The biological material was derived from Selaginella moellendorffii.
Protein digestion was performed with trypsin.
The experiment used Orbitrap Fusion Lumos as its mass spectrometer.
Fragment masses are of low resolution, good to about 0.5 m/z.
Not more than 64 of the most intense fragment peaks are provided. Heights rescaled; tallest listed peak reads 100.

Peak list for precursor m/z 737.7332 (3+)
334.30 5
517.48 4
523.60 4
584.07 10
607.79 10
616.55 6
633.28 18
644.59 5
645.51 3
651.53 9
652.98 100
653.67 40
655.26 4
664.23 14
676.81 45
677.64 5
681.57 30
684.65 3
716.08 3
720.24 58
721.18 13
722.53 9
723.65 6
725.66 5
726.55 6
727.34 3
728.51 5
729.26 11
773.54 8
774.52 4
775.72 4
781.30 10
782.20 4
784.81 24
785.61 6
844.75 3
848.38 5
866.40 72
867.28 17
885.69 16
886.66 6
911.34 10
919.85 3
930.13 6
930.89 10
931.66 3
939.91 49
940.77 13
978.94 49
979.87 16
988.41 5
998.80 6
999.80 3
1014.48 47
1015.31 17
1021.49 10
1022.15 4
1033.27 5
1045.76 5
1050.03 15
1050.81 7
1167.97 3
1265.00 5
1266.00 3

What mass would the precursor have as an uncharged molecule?
The m/z less the proton mass (1.00728), all multiplied by 3, is 2210.178 Da.

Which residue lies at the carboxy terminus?
Residue: lysine (K).

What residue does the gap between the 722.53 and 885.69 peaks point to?
Delta = 163.16; match: tyrosine (Y) (residue mass 163.06).

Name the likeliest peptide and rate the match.
VHPVIQEGANPALYAPYPFK (prob. 0.90)

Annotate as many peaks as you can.
651.53 y5
722.53 y6
885.69 y7
584.07 y10++
676.81 y12++
939.91 y17++
334.30 b3
607.79 b12++
664.23 b13++
781.30 b15++
911.34 b17++
1033.27 b19++
633.28 y5-H2O
930.89 y17-H2O++ or y17-NH3++
886.66 y7 13C

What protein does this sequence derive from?
GRAM domain-containing protein (SELMODRAFT_109689, D8S6U6), residues 96 to 115.

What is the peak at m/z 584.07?
Assignment for m/z 584.07: y10++, i.e. the last 10 residues (PALYAPYPFK), charge 2+.

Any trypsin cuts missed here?
Zero missed sites.